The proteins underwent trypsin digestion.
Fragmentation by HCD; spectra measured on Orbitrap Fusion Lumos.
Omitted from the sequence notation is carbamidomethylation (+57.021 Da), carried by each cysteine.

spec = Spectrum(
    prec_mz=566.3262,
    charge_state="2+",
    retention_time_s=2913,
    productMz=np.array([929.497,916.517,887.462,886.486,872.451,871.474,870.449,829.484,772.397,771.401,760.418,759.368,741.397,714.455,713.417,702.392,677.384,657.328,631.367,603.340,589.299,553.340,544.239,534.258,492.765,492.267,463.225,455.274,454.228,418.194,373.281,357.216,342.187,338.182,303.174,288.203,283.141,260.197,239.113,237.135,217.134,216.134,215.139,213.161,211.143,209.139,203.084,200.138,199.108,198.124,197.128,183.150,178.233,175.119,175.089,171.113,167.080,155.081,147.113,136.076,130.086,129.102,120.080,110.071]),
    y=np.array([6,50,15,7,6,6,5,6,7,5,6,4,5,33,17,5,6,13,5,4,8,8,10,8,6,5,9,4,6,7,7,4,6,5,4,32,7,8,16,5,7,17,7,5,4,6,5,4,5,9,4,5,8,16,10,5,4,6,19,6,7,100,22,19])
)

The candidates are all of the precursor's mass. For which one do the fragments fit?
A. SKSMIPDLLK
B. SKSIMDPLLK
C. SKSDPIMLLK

Answer: C
Counting the matched b and y ions gives 8 for A, 8 for B and 10 for C.

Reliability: 0.99
Fragment annotation:
129.10  y1-H2O
130.09  y1-NH3
147.11  y1
198.12  b2-H2O
199.11  b2-NH3
216.13  b2
260.20  y2
373.28  y3
418.19  b4
714.46  y6
759.37  b7
829.48  y7
872.45  b8
916.52  y8